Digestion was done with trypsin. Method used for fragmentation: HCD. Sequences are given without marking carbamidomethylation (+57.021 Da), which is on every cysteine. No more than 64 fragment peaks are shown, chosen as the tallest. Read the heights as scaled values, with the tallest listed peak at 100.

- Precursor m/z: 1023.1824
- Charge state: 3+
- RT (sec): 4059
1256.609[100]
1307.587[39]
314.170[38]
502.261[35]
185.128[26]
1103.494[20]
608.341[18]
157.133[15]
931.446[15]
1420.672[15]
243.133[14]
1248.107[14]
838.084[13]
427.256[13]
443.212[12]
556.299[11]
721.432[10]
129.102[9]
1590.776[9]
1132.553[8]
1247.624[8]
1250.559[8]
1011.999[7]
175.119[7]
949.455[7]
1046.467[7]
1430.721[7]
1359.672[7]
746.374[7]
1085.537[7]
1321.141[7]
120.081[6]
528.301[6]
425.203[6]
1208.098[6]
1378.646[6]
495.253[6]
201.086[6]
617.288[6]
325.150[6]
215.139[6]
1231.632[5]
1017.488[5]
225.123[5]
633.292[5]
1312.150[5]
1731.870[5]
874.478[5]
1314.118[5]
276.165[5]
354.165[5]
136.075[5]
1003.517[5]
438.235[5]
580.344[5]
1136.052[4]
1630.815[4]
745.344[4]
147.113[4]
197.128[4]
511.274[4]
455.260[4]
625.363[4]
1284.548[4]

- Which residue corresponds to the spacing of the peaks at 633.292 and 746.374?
  Measured gap 113.082 versus residue mass 113.084: a match to leucine or isoleucine (L/I).

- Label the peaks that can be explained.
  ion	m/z
y1 +R	175.119
y5	633.292
y6 +L	746.374
y7 +K	874.478
y8 +E	1003.517
y8^2+	502.261
y9 +E	1132.553
y10 +V	1231.632
y11 +Q	1359.672
y12 +A	1430.721
y14 +SL	1630.815
y15 +T	1731.870
y17^2+ +YQ	1011.999
y18^2+ +F	1085.537
y19^2+ +T	1136.052
y21^2+ +GS	1208.098
y22^2+ +P	1256.609
y23^2+ +E	1321.141
b2 +AL	185.128
b3 +E	314.170
b4 +L	427.256
b5 +E	556.299
y22-18^2+	1247.624
y22-17^2+	1248.107
y23-18^2+	1312.150
b13-17	1420.672
a2	157.133
a5	528.301
p-17^3+	1017.488
LE-28 internal	215.139
LE-18 internal	225.123
LE internal	243.133
F immonium	120.081
Y immonium	136.075

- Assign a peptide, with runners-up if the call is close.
  ALELEPGSTFYQTSLAQVEEKLNESQR
Probability correct: 99%

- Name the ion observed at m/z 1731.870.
  That's y15 at m/z 1731.870, in other words the last 15 residues (TSLAQVEEKLNESQR), charge 1+.